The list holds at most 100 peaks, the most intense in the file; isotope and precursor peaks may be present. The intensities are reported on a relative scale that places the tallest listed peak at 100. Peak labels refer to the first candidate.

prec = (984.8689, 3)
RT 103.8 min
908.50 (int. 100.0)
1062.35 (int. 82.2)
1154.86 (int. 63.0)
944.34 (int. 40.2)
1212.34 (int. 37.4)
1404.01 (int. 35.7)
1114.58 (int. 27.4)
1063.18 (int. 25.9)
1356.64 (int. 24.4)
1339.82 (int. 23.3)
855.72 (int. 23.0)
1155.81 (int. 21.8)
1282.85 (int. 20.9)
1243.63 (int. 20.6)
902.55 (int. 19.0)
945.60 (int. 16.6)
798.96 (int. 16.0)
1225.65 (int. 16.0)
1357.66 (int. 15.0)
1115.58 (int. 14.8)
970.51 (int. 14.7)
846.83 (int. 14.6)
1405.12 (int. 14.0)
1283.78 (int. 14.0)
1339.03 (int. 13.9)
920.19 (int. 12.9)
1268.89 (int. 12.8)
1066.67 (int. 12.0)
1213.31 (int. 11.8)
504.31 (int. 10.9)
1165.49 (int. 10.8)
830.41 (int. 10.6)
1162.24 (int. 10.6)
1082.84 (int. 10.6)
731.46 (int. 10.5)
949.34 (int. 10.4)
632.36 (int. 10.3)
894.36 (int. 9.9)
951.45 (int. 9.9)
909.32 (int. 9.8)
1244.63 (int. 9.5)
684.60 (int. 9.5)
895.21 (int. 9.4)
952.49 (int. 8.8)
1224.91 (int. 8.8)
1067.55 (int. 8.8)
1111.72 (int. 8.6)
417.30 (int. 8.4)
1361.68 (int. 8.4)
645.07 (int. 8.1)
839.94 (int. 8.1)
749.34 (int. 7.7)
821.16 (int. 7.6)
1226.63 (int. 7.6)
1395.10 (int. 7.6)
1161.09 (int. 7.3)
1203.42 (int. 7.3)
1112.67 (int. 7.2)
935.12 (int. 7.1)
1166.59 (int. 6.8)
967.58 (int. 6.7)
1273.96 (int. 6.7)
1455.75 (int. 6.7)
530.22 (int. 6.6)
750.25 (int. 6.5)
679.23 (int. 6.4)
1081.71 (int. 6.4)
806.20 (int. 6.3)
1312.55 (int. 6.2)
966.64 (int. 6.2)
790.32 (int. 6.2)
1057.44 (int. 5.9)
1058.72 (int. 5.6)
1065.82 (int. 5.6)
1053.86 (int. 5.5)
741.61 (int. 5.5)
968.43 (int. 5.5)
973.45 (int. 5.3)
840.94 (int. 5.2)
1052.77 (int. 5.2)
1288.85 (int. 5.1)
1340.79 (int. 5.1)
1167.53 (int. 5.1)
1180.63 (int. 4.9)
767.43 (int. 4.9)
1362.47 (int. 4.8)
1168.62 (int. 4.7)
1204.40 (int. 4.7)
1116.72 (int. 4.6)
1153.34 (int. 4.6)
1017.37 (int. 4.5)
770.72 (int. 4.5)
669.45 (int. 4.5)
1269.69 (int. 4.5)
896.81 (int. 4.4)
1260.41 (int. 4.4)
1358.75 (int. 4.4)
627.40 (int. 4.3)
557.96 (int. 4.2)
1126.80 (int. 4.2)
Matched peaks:
504.31  y4
632.36  y5 +K
731.46  y6 +V
1057.44  y9 +LNV
1114.58  y10 +G
1243.63  y11 +E
1356.64  y12 +I
1455.75  y13 +V
821.16  y15 2+ +GQ
894.36  y16 2+ +F
1154.86  y21 2+
1212.34  y22 2+ +D
1268.89  y23 2+ +L
1361.68  y24 2+ +W
908.50  y24 3+
951.45  y25 3+ +E
417.30  b3 +TEW
530.22  b4 +L
645.07  b5 +D
967.58  b8 +GKH
1165.49  b10 +VV
1312.55  b11 +F
749.34  b13 2+ +GQ
798.96  b14 2+ +V
920.19  b16 2+ +IE
1111.72  b20 2+
1161.09  b21 2+ +V
1282.85  b23 2+ +KD
1339.03  b24 2+ +I
1404.01  b25 2+ +E
949.34  b8-H2O
830.41  y7 or b7
855.72  b15 2+ or b23 3+
944.34  y8 or y17 2+
1062.35  y19 2+ or b19 2+
1225.65  y11-H2O or b22 2+
1115.58  y10 iso1
1166.59  b10 iso1
1244.63  y11 iso1
1357.66  y12 iso1
Best hit: TEWLDGKHVVFGQVIEGLNVVKDIEK (prob. 0.99)
Mods: none; Monoisotopic mass: 2951.5757 Da; Precursor error: +3.1 ppm; Residues whose order the peaks leave open: G6-H8, G12-Q13, L18-V20

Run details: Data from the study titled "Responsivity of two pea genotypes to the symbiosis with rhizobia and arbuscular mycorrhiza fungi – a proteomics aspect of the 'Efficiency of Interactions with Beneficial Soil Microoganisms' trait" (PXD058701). The sample is from Lathyrus oleraceus. Roots ground frozen, phenol extraction with methanol/ammonium acetate precipitation, TCEP/iodoacetamide, trypsin digestion, C18 stage-tip cleanup; label-free nanoLC (PepMap C18) DDA on LTQ-Orbitrap XL. The proteins were cleaved with trypsin. Acquired with CID fragmentation. Expect fragment mass errors of up to 0.5 m/z.